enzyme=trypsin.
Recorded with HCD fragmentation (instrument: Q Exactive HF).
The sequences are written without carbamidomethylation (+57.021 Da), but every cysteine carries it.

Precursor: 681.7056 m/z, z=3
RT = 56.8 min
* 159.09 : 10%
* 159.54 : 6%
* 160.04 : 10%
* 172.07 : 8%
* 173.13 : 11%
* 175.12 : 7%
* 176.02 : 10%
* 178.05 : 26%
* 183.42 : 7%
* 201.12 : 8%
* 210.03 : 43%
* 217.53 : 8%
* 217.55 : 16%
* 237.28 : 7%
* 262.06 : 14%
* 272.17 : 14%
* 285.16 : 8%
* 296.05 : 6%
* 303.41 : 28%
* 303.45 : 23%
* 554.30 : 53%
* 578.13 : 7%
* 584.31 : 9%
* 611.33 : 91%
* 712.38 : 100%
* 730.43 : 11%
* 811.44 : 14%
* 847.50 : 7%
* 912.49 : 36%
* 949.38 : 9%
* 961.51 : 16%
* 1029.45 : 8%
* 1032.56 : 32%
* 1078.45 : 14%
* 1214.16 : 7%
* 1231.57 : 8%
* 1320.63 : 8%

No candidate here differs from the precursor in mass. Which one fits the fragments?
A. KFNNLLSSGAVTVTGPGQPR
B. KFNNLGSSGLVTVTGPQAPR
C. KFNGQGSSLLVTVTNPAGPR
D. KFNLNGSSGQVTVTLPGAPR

The answer is A.

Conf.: 99%
Marked peaks: internal-LS-CO = 173.13, y1 = 175.12, internal-LS = 201.12, y2 = 272.17, y5 = 554.30, y6 = 611.33, y7 = 712.38, b6 = 730.43, y8 = 811.44, y9 = 912.49, b9 = 961.51, b10 = 1032.56